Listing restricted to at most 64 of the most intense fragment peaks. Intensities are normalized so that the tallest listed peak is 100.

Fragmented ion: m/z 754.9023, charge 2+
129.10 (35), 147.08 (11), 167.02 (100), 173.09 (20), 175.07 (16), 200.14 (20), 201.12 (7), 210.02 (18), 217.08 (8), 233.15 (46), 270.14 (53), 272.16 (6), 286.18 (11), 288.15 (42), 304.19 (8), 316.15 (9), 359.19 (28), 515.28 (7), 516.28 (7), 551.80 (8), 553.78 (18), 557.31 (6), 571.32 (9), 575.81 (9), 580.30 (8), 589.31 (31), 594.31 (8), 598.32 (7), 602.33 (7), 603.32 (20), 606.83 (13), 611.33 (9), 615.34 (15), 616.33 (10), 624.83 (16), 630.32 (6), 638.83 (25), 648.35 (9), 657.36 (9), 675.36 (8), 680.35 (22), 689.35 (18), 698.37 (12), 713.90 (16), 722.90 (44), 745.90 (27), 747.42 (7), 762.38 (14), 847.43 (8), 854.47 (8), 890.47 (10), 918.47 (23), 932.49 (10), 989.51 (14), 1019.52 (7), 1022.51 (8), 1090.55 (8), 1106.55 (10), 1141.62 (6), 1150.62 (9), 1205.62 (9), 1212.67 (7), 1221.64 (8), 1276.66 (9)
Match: SSIAKQM[Oxidation]KSEVATL 0.99
Mods: oxidation on M7 | Formula: C63H113N17O23S | Matched intensity: 60% | Backbone bonds with an ion: 11 of 13 | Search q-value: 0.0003 | Organism: Homo sapiens | Specificity: one end was not made by the enzyme | Order not shown by the fragments: S9-E10
Annotation:
129.10 35 none
147.08 11 a2
167.02 100 none
173.09 20 int AT
175.07 16 b2
200.14 20 int AK
201.12 7 int SI
210.02 18 none
217.08 8 int SE
233.15 46 y2
270.14 53 b3-H2O
272.16 6 int SIA
286.18 11 y3-H2O
288.15 42 b3
304.19 8 y3
316.15 9 int SEV
359.19 28 b4
515.28 7 none
516.28 7 none
551.80 8 none
553.78 18 b10^2
557.31 6 none
571.32 9 none
575.81 9 y10^2
580.30 8 none
589.31 31 none
594.31 8 b11-H2O^2
598.32 7 b6-NH3
602.33 7 y11-H2O^2
603.32 20 b11^2
606.83 13 none
611.33 9 y11^2
615.34 15 b6
616.33 10 none
624.83 16 none
630.32 6 b12-NH3^2
638.83 25 b12^2
648.35 9 none
657.36 9 none
675.36 8 none
680.35 22 b13-H2O^2
689.35 18 b13^2
698.37 12 none
713.90 16 none
722.90 44 prec-CH4SO^2
745.90 27 prec-H2O^2
747.42 7 y7
762.38 14 b7
847.43 8 none
854.47 8 none
890.47 10 b8
918.47 23 none
932.49 10 none
989.51 14 none
1019.52 7 none
1022.51 8 y9
1090.55 8 none
1106.55 10 b10
1141.62 6 b11-CH4SO
1150.62 9 y10
1205.62 9 b11
1212.67 7 none
1221.64 8 y11
1276.66 9 b12

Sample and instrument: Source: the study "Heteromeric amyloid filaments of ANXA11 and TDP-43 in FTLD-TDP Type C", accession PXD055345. Sample species: Homo sapiens. The proteins had been digested by chymotrypsin. Acquisition details: instrument Q Exactive Plus, fragmentation HCD.